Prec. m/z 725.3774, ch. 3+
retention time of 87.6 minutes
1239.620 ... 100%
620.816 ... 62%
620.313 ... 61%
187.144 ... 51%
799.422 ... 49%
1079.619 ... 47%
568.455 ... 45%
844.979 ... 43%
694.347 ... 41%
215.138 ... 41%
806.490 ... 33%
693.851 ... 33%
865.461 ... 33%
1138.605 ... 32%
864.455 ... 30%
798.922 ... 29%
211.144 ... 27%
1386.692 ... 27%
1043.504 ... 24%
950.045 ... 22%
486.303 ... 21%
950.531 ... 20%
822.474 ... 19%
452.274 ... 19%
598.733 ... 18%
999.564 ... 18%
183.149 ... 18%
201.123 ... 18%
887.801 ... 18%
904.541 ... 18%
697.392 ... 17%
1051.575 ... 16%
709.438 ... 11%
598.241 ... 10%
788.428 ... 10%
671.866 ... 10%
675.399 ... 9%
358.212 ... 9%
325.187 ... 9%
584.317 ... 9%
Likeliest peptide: TLFTNPIFPVGFSTGHNAPR via the M+1 peak (probable)
Mods: none
Chemical formula: C101H149N27O27
Monoisotopic mass: 2172.1116 Da
Share of listed intensity explained: 48%
Bonds covered: 5 of 19
Source protein: Ligand-dependent nuclear receptor-interacting factor 1 (LRIF1, Q5T3J3)
Taxon: Homo sapiens
Order not fixed by the main ion series: T1-L2, F3-N5, P6-I7, P9-V10, G11-R20
Fragment assignments:
ion	m/z
a2	187.144
b2	215.138
NPI internal	325.187
PIF internal	358.212
y12^2	620.313
y12^2 M+1	620.816
y13^2	693.851
y13^2 M+1	694.347
y15^2	798.922
y15^2 M+1	799.422
y10	1043.504
y12	1239.620
y13	1386.692

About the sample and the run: The origin of the sample is Homo sapiens. Protease for the digest: trypsin. Method used for fragmentation: HCD.